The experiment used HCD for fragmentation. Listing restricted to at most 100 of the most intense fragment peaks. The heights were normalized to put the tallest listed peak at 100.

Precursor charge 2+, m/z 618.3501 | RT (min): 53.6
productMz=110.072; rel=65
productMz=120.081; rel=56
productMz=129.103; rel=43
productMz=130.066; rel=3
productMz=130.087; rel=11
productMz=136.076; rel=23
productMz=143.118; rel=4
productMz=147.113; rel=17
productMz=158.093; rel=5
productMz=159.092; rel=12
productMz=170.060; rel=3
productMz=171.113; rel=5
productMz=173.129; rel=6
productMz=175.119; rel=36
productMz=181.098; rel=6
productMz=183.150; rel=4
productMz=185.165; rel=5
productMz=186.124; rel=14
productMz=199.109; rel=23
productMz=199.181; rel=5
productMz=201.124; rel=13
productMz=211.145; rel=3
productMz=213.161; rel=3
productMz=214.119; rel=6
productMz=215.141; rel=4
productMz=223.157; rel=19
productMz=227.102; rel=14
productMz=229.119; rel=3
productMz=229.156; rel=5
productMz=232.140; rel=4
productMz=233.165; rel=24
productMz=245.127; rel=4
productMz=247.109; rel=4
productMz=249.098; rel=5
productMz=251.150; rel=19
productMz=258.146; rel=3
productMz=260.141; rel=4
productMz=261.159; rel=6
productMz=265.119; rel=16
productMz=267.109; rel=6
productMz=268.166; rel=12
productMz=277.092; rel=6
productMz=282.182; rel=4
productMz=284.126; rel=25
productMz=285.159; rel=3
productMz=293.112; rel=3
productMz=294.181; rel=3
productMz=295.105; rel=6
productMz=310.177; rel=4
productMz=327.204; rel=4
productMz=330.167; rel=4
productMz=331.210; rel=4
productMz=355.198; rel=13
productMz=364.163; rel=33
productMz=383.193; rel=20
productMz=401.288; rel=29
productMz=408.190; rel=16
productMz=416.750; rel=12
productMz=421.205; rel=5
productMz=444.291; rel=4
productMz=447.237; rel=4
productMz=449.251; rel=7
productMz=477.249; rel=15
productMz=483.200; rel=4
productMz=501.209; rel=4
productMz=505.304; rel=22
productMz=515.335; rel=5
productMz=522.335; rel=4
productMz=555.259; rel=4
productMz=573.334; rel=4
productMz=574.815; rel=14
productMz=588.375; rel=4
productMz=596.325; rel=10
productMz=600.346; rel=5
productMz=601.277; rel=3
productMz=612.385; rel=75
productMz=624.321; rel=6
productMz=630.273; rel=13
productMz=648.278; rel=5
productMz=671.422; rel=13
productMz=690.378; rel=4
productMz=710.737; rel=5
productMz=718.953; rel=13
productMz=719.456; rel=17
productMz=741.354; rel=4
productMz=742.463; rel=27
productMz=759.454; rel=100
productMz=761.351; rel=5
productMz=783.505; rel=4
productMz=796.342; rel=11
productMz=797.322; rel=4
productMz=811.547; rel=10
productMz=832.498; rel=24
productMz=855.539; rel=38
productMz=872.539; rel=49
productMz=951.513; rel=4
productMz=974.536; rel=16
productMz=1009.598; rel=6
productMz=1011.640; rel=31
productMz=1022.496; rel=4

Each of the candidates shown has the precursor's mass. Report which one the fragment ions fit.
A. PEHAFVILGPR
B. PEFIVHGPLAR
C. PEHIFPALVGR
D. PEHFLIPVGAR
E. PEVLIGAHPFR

(C)

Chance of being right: 99%
Peak identities: 110.072 (imm(H)) | 120.081 (imm(F)) | 158.093 (y1-NH3) | 175.119 (y1) | 199.109 (a2) | 227.102 (b2) | 232.140 (y2) | 282.182 (PAL internal) | 331.210 (y3) | 364.163 (b3) | 444.291 (y4) | 449.251 (a4) | 477.249 (b4) | 505.304 (y9++) | 515.335 (y5) | 596.325 (a5) | 612.385 (y6) | 624.321 (b5) | 759.454 (y7) | 872.539 (y8) | 1009.598 (y9)